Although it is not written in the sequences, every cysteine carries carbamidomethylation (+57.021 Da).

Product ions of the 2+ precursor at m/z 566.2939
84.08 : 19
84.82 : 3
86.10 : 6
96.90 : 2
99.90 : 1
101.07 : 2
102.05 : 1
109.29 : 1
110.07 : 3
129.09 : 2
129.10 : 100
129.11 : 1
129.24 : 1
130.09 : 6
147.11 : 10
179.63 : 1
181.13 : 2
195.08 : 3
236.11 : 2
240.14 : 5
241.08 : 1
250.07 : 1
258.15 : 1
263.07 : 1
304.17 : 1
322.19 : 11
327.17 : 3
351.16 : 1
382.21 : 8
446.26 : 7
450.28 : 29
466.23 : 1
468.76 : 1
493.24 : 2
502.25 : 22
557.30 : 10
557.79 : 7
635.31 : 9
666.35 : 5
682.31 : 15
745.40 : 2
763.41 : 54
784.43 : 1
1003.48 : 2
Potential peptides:
1. (pyro)-QEKPTDFRK (99%)
Mods: cyclisation to pyroglutamate on the N-terminus; Molecular formula: C50H78N14O16; Calculated mass: 1130.5720 Da; Error: +1.1 ppm; Cleavages seen: 5 of 8; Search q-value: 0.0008; Protein's organism: Mus musculus; Precursor neutral mass: 1130.573 Da
Fragment matches:
84.08 : 19 immonium K-NH3
84.82 : 3 unassigned
86.10 : 6 unassigned
96.90 : 2 unassigned
99.90 : 1 unassigned
101.07 : 2 immonium Q
102.05 : 1 immonium E
109.29 : 1 unassigned
110.07 : 3 unassigned
129.09 : 2 unassigned
129.10 : 100 y1-H2O
129.11 : 1 immonium R
129.24 : 1 unassigned
130.09 : 6 y1-NH3
147.11 : 10 y1
179.63 : 1 unassigned
181.13 : 2 unassigned
195.08 : 3 unassigned
236.11 : 2 unassigned
240.14 : 5 int. EK-H2O
241.08 : 1 b2
250.07 : 1 unassigned
258.15 : 1 int. EK
263.07 : 1 unassigned
304.17 : 1 unassigned
322.19 : 11 unassigned
327.17 : 3 unassigned
351.16 : 1 b3-H2O
382.21 : 8 y6²⁺
446.26 : 7 y7²⁺
450.28 : 29 y3
466.23 : 1 b4
468.76 : 1 unassigned
493.24 : 2 b8²⁺
502.25 : 22 unassigned
557.30 : 10 precursor-H2O²⁺
557.79 : 7 precursor-NH3²⁺
635.31 : 9 unassigned
666.35 : 5 y5
682.31 : 15 b6
745.40 : 2 y6-H2O
763.41 : 54 y6
784.43 : 1 unassigned
1003.48 : 2 unassigned

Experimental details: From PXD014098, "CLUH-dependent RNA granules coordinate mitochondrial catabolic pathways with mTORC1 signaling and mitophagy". The biological source of the sample is Mus musculus. Cleavage enzyme: trypsin. Instrument and fragmentation method: Q Exactive, HCD.